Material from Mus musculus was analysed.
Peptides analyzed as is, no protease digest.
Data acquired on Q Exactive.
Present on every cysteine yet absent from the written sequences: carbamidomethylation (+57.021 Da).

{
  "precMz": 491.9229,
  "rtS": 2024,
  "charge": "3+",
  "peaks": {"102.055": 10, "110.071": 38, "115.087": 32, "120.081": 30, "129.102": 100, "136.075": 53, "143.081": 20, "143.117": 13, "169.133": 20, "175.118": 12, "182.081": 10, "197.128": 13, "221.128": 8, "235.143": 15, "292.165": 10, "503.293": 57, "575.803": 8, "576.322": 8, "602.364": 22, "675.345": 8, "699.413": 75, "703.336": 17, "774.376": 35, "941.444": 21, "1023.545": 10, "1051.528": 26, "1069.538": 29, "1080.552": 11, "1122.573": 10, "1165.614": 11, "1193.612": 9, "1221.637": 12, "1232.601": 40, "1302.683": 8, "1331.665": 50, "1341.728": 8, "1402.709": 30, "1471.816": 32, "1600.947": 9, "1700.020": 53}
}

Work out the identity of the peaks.
b7-H2O: 699.413
Imm-Y: 136.075
y11: 1331.665
y10: 1232.601
Imm-H: 110.071
a2: 115.087
y12: 1402.709
y9: 1069.538
y9-H2O: 1051.528
y8: 941.444
b2: 143.081
a11: 1165.614
y1: 182.081
int YK: 292.165
b11: 1193.612

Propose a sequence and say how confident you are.
AAVYKALSDHHVY (confidence 0.99)

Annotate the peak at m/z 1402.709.
The ion observed at m/z 1402.709 is y12. It represents the last 12 residues (AVYKALSDHHVY), charge 1+.